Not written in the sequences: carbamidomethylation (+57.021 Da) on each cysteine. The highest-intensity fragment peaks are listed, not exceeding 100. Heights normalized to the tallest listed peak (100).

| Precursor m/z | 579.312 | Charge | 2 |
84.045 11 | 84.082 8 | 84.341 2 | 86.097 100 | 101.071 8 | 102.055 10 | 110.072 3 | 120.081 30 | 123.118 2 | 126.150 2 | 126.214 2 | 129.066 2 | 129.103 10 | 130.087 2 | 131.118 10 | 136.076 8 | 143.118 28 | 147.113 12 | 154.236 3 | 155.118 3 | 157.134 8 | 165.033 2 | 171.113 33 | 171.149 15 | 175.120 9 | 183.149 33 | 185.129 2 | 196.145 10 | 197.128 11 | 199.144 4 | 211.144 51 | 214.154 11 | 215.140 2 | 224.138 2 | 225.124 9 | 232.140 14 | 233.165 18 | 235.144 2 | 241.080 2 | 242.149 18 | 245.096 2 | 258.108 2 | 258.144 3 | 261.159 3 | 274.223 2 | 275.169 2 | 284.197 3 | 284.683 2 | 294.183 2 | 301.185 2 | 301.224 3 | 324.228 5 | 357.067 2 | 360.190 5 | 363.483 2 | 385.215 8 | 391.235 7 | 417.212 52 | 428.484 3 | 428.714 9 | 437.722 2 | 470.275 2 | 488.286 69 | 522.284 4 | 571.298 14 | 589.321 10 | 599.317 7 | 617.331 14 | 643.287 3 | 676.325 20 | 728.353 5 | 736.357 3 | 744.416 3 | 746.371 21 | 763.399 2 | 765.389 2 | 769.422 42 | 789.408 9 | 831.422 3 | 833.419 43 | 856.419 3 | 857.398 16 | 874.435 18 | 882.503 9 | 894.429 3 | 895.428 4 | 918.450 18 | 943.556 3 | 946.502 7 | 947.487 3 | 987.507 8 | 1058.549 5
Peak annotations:
- y1 +K, 147.113
- y2 +F, 294.183
- y3 +P, 391.235
- y4 +P, 488.286
- y5 +E, 617.331
- y6 +E, 746.371
- y7 +Q, 874.435
- y7^2+, 437.722
- y8 +L, 987.507
- y9 +A, 1058.549
- b2 +VA, 171.113
- b3 +L, 284.197
- y1-H2O, 129.103
- y1-NH3, 130.087
- y4-H2O, 470.275
- y5-H2O, 599.317
- y6-H2O, 728.353
- y7-H2O, 856.419
- y7-NH3, 857.398
- y7-H2O^2+, 428.714
- a2, 143.118
- imm E-H2O, 84.045
- imm K-NH3, 84.082
- imm L/I, 86.097
- imm Q, 101.071
- imm E, 102.055
- imm F, 120.081
Assignment: VALQEEPPFK [confident, 99%]
PTMs: none
Calculated monoisotopic mass: 1156.6128 Da
Share of listed intensity explained: 44%
Bond coverage: 9 of 9

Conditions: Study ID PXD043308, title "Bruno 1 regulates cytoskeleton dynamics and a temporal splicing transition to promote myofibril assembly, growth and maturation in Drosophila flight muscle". Sample species: Drosophila melanogaster. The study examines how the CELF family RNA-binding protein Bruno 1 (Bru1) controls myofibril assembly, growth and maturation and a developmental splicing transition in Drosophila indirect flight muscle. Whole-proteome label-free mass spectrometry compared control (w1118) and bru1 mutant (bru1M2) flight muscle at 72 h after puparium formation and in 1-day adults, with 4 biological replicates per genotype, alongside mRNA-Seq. Protease used: trypsin. Instrument = Q Exactive HF; fragmentation = HCD.